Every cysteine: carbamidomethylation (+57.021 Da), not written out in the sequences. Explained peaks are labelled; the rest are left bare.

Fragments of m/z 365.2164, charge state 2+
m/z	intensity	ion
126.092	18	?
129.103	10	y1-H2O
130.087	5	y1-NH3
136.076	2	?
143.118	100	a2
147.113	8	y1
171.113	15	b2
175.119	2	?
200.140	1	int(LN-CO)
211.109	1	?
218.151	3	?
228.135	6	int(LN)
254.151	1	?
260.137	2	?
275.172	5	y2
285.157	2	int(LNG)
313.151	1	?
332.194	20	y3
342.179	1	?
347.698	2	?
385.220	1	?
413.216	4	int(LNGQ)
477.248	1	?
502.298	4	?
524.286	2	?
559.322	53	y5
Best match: GILNGQK
P(correct): 0.60

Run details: The specimen is from Homo sapiens. Conditions of this sample: strain: HEK293T; material: cell lysate; genotype: transient expression of GFP; treatment: GFP bait (control); medium: DMEM with 10% fetal bovine serum; extract: GFP-Trap pulldown. Protein cleavage by trypsin. Fragment spectra were generated by HCD and measured on Orbitrap Fusion Lumos.